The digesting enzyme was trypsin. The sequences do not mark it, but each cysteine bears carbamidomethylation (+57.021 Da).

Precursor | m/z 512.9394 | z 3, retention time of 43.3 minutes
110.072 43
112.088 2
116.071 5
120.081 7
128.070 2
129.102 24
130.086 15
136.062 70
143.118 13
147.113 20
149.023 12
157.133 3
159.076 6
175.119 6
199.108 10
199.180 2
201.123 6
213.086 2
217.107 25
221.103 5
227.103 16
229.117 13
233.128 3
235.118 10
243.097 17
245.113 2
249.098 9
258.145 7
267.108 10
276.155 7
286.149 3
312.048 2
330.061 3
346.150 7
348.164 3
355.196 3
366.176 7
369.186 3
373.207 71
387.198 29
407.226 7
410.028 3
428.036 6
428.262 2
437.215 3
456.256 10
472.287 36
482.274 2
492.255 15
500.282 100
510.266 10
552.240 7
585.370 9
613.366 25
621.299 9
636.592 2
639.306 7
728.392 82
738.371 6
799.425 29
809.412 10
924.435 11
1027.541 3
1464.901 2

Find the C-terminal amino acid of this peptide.
Lysine, i.e. K.

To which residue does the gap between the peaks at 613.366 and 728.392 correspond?
Gap of 115.026 observed, consistent with residue mass 115.027 for aspartate (D).

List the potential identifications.
#1 RETLLDAVEHPEK (0.99)

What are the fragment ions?
110.072 is H immonium, 112.088 is R-NH3 immonium, 129.102 is y1-H2O, 130.086 is y1-NH3, 147.113 is y1, 199.108 is int(PE-CO), 201.123 is int(LD-CO), 227.103 is int(PE), 229.117 is int(LD), 235.118 is int(HP), 249.098 is int(EH-H2O), 258.145 is y2-H2O, 267.108 is int(EH), 276.155 is y2, 286.149 is b2, 348.164 is int(VEH-H2O), 355.196 is y3-H2O, 366.176 is int(VEH), 369.186 is b3-H2O, 373.207 is y3, 387.198 is b3, 437.215 is int(AVEH), 472.287 is a4, 482.274 is b4-H2O, 492.255 is y4-H2O, 500.282 is b4, 510.266 is y4, 585.370 is a5, 613.366 is b5, 621.299 is y5-H2O, 639.306 is y5, 728.392 is b6, 738.371 is y6, 799.425 is b7, 809.412 is y7, 924.435 is y8, 1027.541 is b9

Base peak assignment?
The peak at m/z 500.282 belongs to b4, i.e. the first 4 residues (RETL), charge 1+.

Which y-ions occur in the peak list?
y1, y2, y3, y4, y5, y6, y7 and y8.

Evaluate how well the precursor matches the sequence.
Taking 512.9387 as the calculated m/z, the error equals +1.3 ppm.